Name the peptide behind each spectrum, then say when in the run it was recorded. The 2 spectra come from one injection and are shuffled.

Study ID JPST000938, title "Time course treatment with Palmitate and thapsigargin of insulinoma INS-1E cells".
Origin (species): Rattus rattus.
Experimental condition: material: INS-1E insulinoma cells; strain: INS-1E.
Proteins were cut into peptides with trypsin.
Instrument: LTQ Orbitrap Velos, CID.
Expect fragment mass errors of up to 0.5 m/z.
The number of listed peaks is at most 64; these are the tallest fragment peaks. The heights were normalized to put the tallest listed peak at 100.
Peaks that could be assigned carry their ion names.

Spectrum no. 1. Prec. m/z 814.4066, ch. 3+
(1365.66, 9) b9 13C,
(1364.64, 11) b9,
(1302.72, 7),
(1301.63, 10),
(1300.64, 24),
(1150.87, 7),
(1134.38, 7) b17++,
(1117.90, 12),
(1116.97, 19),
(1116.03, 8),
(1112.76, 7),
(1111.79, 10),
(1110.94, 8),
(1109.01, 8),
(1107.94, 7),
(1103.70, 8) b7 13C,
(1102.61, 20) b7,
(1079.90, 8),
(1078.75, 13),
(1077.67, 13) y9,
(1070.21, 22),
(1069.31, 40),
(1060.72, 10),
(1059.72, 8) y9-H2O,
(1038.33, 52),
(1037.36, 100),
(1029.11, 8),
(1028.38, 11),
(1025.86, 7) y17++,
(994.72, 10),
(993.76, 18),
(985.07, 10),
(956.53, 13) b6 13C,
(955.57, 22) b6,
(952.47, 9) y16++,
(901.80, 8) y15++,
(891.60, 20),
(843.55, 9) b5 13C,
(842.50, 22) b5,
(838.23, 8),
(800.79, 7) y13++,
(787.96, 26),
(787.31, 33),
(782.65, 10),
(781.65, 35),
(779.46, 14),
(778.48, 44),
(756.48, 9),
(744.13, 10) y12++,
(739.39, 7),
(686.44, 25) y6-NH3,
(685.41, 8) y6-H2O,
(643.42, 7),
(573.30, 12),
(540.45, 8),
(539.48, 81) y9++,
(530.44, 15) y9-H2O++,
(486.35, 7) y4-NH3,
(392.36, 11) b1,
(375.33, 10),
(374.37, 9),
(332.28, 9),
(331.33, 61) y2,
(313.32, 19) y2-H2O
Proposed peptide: [iTRAQ8plex]-SM[Oxidation]TSDIFFDNFIISGDRR
Confidence in the match: high
RT (min): 77.0

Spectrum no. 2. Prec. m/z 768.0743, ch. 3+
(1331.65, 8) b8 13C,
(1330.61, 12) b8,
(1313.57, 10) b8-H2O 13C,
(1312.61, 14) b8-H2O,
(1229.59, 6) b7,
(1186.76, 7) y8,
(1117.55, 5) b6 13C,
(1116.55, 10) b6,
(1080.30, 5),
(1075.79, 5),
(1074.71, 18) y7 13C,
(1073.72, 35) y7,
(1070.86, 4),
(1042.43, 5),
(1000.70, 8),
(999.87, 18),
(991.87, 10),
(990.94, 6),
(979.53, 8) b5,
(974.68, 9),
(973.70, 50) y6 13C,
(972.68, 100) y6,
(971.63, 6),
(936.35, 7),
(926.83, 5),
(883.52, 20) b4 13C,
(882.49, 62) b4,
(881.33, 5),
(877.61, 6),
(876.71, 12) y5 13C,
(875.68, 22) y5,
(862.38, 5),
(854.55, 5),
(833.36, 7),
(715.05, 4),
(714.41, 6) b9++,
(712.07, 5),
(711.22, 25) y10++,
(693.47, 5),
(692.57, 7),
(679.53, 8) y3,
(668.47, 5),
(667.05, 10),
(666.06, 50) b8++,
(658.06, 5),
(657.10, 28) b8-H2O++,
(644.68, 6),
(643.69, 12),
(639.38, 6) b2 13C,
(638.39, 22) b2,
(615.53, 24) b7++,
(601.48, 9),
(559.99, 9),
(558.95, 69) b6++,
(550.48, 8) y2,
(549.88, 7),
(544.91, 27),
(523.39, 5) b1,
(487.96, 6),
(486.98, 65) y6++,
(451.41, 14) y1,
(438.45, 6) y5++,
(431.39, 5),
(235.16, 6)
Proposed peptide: [iTRAQ8plex]-W[Dioxidation]DDEPHITPPVEVK[iTRAQ8plex]
Confidence in the match: fairly high
RT (min): 60.3